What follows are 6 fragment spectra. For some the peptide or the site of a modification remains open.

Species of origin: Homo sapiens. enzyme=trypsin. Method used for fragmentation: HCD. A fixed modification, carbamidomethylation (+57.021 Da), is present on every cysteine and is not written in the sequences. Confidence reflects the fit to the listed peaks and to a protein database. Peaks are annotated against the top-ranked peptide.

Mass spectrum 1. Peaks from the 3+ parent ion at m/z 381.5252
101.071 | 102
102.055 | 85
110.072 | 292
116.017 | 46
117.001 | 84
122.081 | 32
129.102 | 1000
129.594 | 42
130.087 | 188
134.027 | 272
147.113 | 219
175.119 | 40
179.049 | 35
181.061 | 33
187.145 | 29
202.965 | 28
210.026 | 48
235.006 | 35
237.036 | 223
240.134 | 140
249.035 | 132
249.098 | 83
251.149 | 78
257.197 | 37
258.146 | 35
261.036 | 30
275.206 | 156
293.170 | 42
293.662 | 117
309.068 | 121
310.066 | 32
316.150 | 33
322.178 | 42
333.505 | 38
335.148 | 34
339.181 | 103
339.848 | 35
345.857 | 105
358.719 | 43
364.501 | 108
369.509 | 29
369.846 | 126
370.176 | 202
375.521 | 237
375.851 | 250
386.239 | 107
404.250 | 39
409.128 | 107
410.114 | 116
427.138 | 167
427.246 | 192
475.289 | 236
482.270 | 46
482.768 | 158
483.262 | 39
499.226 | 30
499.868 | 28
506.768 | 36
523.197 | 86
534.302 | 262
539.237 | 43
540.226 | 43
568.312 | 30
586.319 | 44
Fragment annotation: 147.113 = y(1) +K | 275.206 = y(2) +K | 404.250 = y(3) +E | 475.289 = y(4) +A | 358.719 = y(6)^2 +LQ | 427.246 = y(7)^2 +H | 427.138 = b(3) +CQ(+0.98)H | 540.226 = b(4) +L | 129.102 = y(1)-H2O | 130.087 = y(1)-NH3 | 257.197 = y(2)-H2O | 129.594 = y(2)-NH3^2 | 386.239 = y(3)-H2O | 586.319 = y(5)-NH3 | 293.170 = y(5)-H2O^2 | 293.662 = y(5)-NH3^2 | 482.768 = y(8)-H2O^2 | 483.262 = y(8)-NH3^2 | 409.128 = b(3)-H2O | 410.114 = b(3)-NH3 | 523.197 = b(4)-NH3 | 375.521 = prec-H2O^3 | 375.851 = prec-NH3^3 | 240.134 = EK-H2O internal | 251.149 = HL internal | 258.146 = EK internal | 101.071 = imm(Q) | 102.055 = imm(E) | 110.072 = imm(H)
Best match: CQ(+0.98)HLQAEKK
Estimated confidence: 0.99
Monoisotopic mass: 1141.5550 Da; Bonds covered: 7 of 8; From protein: Myosin-9 (MYH9, P35579); Stretches of unproven order: C1-Q2

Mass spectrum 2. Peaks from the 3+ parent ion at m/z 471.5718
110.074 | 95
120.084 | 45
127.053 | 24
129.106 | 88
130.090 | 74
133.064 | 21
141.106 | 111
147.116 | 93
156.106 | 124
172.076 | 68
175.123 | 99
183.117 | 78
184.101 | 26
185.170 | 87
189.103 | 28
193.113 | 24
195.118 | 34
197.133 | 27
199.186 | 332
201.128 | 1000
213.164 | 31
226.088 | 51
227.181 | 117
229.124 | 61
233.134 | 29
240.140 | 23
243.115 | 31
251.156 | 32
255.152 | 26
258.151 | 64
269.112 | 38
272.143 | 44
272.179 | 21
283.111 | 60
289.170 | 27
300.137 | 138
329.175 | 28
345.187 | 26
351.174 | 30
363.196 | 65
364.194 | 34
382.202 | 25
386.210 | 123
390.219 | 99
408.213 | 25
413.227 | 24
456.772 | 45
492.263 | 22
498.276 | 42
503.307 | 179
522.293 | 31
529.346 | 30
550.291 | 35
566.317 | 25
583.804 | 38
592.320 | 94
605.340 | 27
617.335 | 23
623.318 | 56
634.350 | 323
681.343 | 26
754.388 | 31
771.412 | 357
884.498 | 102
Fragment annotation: 623.318 = b(6)-H2O
Best match: DIGNQLHMLTN(+0.98)R
Estimated confidence: 0.30
Lower-ranked matches: DIGN(+0.98)QLHMLTNR (prob. 0.10); DIGNQLHMLTNR picked at isotope +1 (prob. 0.10); DIGNQ(+0.98)LHMLTNR (prob. 0.05)

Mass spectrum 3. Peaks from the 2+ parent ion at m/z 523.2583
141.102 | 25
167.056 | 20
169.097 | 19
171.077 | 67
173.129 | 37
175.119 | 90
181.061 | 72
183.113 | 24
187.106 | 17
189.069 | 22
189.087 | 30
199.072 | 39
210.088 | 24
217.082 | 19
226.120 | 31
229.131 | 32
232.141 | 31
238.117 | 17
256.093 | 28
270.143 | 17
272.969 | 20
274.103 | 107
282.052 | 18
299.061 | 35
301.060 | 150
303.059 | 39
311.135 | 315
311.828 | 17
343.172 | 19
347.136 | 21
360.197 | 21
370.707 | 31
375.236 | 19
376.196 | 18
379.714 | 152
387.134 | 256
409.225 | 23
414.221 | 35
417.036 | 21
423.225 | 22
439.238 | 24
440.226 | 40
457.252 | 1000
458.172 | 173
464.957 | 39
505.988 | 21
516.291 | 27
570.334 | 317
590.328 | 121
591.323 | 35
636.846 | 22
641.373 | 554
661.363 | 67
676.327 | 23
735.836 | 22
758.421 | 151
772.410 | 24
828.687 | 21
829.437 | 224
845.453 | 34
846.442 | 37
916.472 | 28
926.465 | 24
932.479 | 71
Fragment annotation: 175.119 = y(1) +R | 232.141 = y(2) +G | 360.197 = y(3) +Q | 457.252 = y(4) +P | 570.334 = y(5) +L | 641.373 = y(6) +A | 772.410 = y(7) +M | 829.437 = y(8) +G | 916.472 = y(9) +S | 217.082 = b(2) +ES | 274.103 = b(3) +G | 343.172 = y(3)-NH3 | 439.238 = y(4)-H2O | 440.226 = y(4)-NH3 | 199.072 = b(2)-H2O | 256.093 = b(3)-H2O | 387.134 = b(4)-H2O | 458.172 = b(5)-H2O | 189.087 = a(2) | 189.069 = GM internal | 226.120 = PQ internal | 347.136 = SGMA internal
Best match: ESGMALPQGR
Estimated confidence: 0.99
Monoisotopic mass: 1044.5022 Da; Bonds covered: 9 of 9; Stretches of unproven order: none

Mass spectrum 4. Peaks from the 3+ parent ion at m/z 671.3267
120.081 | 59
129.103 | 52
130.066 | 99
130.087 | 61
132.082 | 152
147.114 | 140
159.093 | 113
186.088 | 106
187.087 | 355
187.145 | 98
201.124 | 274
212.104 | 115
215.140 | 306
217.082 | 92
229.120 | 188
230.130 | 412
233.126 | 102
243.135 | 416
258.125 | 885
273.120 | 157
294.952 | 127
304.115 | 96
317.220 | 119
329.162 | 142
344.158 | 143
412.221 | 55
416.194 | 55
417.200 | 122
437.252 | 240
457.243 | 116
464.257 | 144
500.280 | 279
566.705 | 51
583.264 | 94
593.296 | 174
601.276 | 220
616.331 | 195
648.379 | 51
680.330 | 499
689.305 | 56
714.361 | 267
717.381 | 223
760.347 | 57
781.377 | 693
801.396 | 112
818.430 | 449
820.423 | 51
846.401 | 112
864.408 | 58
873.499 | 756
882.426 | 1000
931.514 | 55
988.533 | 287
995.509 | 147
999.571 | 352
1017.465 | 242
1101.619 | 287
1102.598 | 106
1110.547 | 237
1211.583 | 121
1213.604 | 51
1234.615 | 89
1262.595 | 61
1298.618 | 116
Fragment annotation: 147.114 = y(1) +K | 317.220 = y(3) +GL | 464.257 = y(4) +M(+15.99) | 593.296 = y(5) +E | 680.330 = y(6) +S | 781.377 = y(7) +T | 882.426 = y(8) +T | 995.509 = y(9) +I | 1110.547 = y(10) +D | 1211.583 = y(11) +T | 1298.618 = y(12) +S | 258.125 = b(2) +AW | 329.162 = b(3) +A | 416.194 = b(4) +S | 601.276 = b(6) +GQ | 714.361 = b(7) +L | 801.396 = b(8) +S | 1017.465 = b(10) +TD | 129.103 = y(1)-H2O | 130.087 = y(1)-NH3 | 616.331 = y(6)-CH4SO | 717.381 = y(7)-CH4SO | 818.430 = y(8)-CH4SO | 864.408 = y(8)-H2O | 931.514 = y(9)-CH4SO | 1234.615 = y(12)-CH4SO | 583.264 = b(6)-H2O | 1213.604 = b(12)-H2O | 230.130 = a(2) | 186.088 = GQ internal | 187.145 = IT-CO internal | 201.124 = LS internal | 215.140 = IT internal | 217.082 = TD internal | 229.120 = DI internal | 273.120 = SGQ internal | 304.115 = STD internal | 344.158 = ASGQ internal | 417.200 = LSTD internal | 159.093 = imm(W)
Best match: AWASGQLSTDITTSEM(+15.99)GLK
Estimated confidence: 0.99
Monoisotopic mass: 2010.9568 Da; Bonds covered: 15 of 18; From protein: Rho GTPase-activating protein 29 (ARHGAP29, Q52LW3); Stretches of unproven order: A1-W2, G5-Q6, G17-L18

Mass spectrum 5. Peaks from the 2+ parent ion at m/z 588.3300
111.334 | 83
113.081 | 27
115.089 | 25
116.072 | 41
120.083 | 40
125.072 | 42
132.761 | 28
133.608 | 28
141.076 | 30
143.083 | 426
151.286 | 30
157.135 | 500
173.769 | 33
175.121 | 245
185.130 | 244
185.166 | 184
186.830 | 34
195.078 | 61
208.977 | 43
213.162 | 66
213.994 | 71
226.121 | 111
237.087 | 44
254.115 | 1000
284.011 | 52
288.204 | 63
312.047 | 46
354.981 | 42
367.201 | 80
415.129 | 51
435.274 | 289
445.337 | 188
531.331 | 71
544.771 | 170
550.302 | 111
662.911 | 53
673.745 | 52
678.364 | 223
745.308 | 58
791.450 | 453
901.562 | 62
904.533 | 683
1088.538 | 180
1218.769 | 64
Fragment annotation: 175.121 = y(1) +R | 288.204 = y(2) +L | 435.274 = y(3) +F | 550.302 = y(4) +D | 678.364 = y(5) +Q | 791.450 = y(6) +I | 904.533 = y(7) +I | 254.115 = b(2)-H2O | 367.201 = b(3)-H2O | 116.072 = a(1) | 120.083 = imm(F)
Best match: (+42.01)-TQIIQDFLR
Estimated confidence: 0.99
Monoisotopic mass: 1174.6346 Da; Bonds covered: 7 of 8; From protein: DNA ligase 3 (LIG3, P49916); Stretches of unproven order: T1-Q2

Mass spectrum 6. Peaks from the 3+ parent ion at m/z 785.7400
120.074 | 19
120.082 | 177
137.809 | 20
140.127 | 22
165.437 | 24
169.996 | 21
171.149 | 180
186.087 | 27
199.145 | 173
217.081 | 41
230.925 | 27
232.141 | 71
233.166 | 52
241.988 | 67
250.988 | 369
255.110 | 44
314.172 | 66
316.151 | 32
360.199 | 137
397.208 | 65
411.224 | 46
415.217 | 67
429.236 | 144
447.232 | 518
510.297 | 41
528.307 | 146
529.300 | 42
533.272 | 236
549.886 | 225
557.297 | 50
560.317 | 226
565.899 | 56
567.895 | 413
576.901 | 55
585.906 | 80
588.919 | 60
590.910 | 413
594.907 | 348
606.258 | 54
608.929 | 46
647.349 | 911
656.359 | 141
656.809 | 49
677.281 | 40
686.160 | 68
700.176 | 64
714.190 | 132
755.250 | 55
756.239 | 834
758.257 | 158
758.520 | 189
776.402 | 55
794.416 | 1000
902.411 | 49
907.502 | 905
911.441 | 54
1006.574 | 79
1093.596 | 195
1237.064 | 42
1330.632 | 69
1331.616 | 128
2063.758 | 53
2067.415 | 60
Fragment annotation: 232.141 = y(2) +GR | 360.199 = y(3) +Q | 447.232 = y(4) +S | 560.317 = y(5) +L | 647.349 = y(6) +S | 794.416 = y(7) +F | 907.502 = y(8) +I | 1006.574 = y(9) +V | 1093.596 = y(10) +S | 199.145 = b(2) +VV | 314.172 = b(3) +D | 415.217 = b(4) +T | 528.307 = b(5) +L | 656.359 = b(7) +GA | 776.402 = y(7)-H2O | 397.208 = b(4)-H2O | 510.297 = b(5)-H2O | 911.441 = b(10)-H2O | 1330.632 = b(14)-H2O | 1331.616 = b(14)-NH3 | 171.149 = a(2) | 186.087 = NA internal | 217.081 = DT internal | 316.151 = VDT internal | 429.236 = VDTL internal | 120.082 = imm(F)
Best match: VVDTLGAGDTFNASVIFSLSQGR picked at isotope +1
Estimated confidence: 0.80
Lower-ranked matches: VVDTLGAGDTFN(+0.98)ASVIFSLSQGR (prob. 0.05)
The 1 Da shift has two readings: isotope or deamidation.
From protein: Ketohexokinase (KHK, P50053)